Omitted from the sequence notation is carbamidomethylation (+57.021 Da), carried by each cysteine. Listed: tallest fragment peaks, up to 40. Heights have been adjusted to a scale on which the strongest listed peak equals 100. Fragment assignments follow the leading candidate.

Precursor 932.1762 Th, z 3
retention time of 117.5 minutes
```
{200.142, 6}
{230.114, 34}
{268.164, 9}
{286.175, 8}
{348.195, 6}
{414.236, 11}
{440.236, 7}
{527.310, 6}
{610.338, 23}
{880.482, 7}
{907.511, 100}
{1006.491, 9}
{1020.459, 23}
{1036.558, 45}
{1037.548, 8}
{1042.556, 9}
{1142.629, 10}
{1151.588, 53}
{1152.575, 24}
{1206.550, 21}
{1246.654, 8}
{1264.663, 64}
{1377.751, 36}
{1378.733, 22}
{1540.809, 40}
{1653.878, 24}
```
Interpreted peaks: y8 (907.511), y11 (1264.663), y10 (1151.588), y9 (1036.558), y13 (1540.809), y12 (1377.751), int. TQ (230.114), y14 (1653.878), y5 (610.338), b4 (414.236), b3-H2O (268.164), b11 (1042.556), b24++ (1246.654), b3 (286.175), b9-H2O (880.482), y3 (440.236), b5 (527.310)
Ranked matches:
  LATQIGSNLSGVLYILDEPSIGLHQR - firm
Mods: none; Elemental formula: C124H204N34O39; Backbone bonds with an ion: 14 of 25; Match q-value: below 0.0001; Protein match: UvrABC system protein A (uvrA, P72481); Protein positions: 499-524

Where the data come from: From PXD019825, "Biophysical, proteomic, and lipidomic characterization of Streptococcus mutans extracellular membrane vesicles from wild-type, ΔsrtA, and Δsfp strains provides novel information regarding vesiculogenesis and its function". The sample was prepared from Streptococcus mutans serotype C. Proteins were digested with trypsin. Acquired on Q Exactive HF.